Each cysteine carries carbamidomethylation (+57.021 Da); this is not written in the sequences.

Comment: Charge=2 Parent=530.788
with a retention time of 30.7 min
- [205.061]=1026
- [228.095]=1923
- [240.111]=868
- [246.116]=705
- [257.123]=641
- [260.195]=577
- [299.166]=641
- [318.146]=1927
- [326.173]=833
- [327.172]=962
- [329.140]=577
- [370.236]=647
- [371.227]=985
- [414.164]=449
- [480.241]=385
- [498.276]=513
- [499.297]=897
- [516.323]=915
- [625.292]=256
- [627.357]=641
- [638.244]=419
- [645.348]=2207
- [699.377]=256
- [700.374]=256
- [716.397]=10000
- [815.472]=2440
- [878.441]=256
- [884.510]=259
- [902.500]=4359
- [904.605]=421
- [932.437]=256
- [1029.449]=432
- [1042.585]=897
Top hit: SASVAEQQLK, very strong, 99%
Modifications: none; Calculated mass: 1059.5560 Da; Bonds covered: 6 of 9; Neutral mass: 1059.561 Da; Order not shown by the fragments: S1-A2, L9-K10
Peak labels: 228.095 (b3-H2O) | 260.195 (y2) | 327.172 (b4-H2O) | 371.227 (y3-NH3) | 499.297 (y4-NH3) | 516.323 (y4) | 627.357 (y5-H2O) | 645.348 (y5) | 699.377 (y6-NH3) | 716.397 (y6) | 815.472 (y7) | 902.500 (y8)

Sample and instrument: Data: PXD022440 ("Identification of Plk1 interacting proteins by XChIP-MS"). The sample derives from Xenopus laevis. The study asks which chromatin-bound and nuclear proteins interact with Polo-like kinase 1 during unperturbed DNA replication in Xenopus egg extracts. Sperm nuclei replicated in extract for 15 or 60 minutes were cross-linked, their chromatin was sheared, and it was immunoprecipitated with anti-Plk1 or pre-immune control serum before shotgun proteomics. Conditions of this sample: material: chromatin immunoprecipitate from sperm nuclei replicated in egg extract; extract: formaldehyde cross-linked chromatin immunoprecipitation, in-gel tryptic digest. Proteolysis was carried out with trypsin. Which instrument? TripleTOF 4600.